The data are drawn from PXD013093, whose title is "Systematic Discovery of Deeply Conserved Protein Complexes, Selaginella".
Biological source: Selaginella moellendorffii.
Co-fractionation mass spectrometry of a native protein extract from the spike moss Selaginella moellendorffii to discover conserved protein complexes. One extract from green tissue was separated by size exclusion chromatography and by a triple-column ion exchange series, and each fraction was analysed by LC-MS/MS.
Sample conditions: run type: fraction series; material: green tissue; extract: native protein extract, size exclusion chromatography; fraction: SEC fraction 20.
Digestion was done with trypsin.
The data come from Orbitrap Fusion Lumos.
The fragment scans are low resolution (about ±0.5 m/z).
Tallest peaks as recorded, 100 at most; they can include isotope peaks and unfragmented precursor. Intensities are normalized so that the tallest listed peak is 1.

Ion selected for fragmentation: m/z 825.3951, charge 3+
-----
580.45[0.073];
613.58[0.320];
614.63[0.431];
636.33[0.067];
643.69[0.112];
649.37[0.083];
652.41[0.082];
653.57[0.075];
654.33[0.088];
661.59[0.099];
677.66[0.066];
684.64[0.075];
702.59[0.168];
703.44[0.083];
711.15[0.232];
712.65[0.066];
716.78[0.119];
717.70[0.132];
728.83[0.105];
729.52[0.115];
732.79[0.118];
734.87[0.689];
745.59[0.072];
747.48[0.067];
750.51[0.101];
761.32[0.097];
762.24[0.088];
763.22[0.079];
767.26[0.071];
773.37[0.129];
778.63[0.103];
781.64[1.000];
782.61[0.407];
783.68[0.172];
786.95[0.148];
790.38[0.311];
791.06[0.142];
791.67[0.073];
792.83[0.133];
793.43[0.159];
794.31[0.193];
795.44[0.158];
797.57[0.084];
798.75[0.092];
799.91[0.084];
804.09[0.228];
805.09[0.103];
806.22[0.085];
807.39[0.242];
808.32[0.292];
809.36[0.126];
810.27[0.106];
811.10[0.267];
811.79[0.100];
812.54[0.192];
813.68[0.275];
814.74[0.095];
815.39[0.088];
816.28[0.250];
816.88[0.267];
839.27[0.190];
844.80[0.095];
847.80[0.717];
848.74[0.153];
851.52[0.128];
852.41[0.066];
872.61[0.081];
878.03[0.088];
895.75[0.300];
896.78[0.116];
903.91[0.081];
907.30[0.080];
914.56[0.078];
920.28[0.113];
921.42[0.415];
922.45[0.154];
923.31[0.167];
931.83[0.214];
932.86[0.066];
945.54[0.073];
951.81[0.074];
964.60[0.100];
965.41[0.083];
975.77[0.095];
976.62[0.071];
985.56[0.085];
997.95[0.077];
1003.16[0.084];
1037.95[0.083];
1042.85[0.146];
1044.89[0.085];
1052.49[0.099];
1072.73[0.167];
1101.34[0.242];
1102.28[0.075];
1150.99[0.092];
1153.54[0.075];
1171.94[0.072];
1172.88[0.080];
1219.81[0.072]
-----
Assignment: SSVPHQHGKDDDEFNPAPELVR [99%]
Elemental formula: C106H160N32O37
Intensity explained: 29%
Backbone bonds with an ion: 9 of 21
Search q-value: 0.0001
Species: Selaginella moellendorffii
Peak annotations:
* 781.64 = y7
* 847.80 = b15^2+
* 782.61 = y7 isotope
* 613.58 = y5
* 790.38 = b14^2+
* 895.75 = y8
* 1101.34 = y19^2+ or b20^2+
* 931.83 = b17^2+
* 1042.85 = y9
* 851.52 = y15^2+
* 896.78 = y8 isotope
* 920.28 = y16^2+
* 1150.99 = y20^2+ or b21^2+
* 1044.89 = b19^2+
* 652.41 = b12^2+
* 684.64 = y6
* 1171.94 = y10
* 636.33 = b6